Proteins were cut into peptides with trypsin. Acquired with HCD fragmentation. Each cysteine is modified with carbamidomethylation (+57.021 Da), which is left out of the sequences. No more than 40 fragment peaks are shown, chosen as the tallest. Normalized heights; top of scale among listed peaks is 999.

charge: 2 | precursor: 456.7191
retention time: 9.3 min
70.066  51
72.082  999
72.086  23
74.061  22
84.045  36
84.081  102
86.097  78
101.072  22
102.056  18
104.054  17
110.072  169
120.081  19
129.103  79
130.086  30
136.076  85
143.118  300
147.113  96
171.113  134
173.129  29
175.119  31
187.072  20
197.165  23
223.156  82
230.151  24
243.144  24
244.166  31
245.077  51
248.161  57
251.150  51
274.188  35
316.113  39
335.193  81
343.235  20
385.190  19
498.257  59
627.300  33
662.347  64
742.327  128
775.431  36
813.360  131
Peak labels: {"72.08": "imm(V)", "74.06": "imm(T)", "84.05": "imm(E-H2O)", "84.08": "imm(K-NH3)", "102.06": "imm(E)", "129.10": "y1-H2O", "130.09": "y1-NH3", "136.08": "imm(Y)", "143.12": "a2", "147.11": "y1", "171.11": "b2", "187.07": "int. AD", "230.15": "y2-H2O", "245.08": "int. DE", "248.16": "y2", "316.11": "int. ADE", "335.19": "y3", "498.26": "y4", "627.30": "y5", "742.33": "y6", "813.36": "y7"}
Peptide candidates:
1. VADEYSTK - 0.99
PTMs: none
Formula: C39H61N9O16
Calculated monoisotopic mass: 911.4236 Da
Intensity explained: 75%
Backbone bonds with an ion: 7 of 7
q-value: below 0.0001
Precursor neutral mass: 911.424 Da
Order not shown by the fragments: none